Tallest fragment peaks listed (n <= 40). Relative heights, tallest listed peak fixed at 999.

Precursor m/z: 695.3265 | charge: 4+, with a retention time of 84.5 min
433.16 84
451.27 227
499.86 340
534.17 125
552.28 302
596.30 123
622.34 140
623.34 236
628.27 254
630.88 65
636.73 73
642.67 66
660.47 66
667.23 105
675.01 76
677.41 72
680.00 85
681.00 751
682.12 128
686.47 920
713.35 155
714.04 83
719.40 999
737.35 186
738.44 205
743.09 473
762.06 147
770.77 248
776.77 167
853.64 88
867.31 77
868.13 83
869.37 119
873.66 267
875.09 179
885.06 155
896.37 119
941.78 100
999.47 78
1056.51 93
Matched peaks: b1+ or y1-H2O+ (433.16), y1+ (451.27), y2+ (552.28), b2+ (596.30), y3+ (623.34), b3+ (667.23), b11++ (719.40), y4+ (738.44), y13++ (885.06), b5+ (896.37), y14++ (941.78), y15++ (999.47), y16++ (1056.51)
Ranked matches:
1) (tmtpro)-QYANDNGVDGVWTYDDATK(tmtpro) plus a calcium ion in place of two protons (+37.947 Da), site not determined, probable, 90%
Observed mass: 2777.277 Da

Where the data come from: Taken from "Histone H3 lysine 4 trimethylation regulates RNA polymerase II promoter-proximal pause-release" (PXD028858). Sample from Mus musculus. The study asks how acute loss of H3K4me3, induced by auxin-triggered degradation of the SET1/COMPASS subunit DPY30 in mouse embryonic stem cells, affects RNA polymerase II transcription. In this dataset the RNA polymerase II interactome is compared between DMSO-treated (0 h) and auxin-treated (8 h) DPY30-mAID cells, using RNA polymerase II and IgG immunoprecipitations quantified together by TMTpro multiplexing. Recorded for this sample: strain: E14 embryonic stem cells, DPY30-mAID; material: cells; extract: immunoprecipitate; mixed conditions: vehicle (DMSO) 0 h and auxin 8 h; anti-RNA polymerase II and IgG control pull-downs. Enzymatic digestion was performed using trypsin. Spectra were recorded on Orbitrap Fusion Lumos using CID fragmentation. Fragments were measured at unit resolution, so match them within 0.5 m/z.